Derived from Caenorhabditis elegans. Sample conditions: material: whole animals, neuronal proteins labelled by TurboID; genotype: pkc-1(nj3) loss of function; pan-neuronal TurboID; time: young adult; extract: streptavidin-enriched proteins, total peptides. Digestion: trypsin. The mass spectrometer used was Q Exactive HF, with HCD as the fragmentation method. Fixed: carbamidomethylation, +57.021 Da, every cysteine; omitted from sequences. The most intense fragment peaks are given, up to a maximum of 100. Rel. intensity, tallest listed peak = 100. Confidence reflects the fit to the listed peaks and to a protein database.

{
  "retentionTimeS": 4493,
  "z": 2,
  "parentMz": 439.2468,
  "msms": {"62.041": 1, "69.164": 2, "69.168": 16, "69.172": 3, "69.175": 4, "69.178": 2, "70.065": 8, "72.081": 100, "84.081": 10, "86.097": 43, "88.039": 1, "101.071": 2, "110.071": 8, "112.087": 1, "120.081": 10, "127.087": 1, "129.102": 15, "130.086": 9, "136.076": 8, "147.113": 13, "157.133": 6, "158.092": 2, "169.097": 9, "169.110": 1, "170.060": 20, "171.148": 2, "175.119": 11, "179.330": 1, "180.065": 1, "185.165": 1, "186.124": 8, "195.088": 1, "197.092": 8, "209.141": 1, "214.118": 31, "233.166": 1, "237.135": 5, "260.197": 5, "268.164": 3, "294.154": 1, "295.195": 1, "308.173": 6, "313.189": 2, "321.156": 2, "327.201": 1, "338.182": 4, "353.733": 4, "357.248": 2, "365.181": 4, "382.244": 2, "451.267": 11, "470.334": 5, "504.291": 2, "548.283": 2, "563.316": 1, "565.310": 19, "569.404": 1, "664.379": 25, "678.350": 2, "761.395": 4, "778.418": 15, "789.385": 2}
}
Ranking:
1. VNVNLYR: almost certain
PTMs: none | Matched intensity: 60% | Backbone bonds with an ion: 6 of 6 | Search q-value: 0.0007 | Order not shown by the fragments: none
Assigned peaks:
* 72.081 = Imm-V
* 86.097 = Imm-L/I
* 112.087 = Imm-R-NH3
* 136.076 = Imm-Y
* 158.092 = y1-NH3
* 175.119 = y1
* 186.124 = a2
* 197.092 = b2-NH3
* 214.118 = b2
* 313.189 = b3
* 321.156 = y2-NH3
* 327.201 = int VNL
* 338.182 = y2
* 451.267 = y3
* 548.283 = y4-NH3
* 565.310 = y4
* 664.379 = y5
* 761.395 = y6-NH3
* 778.418 = y6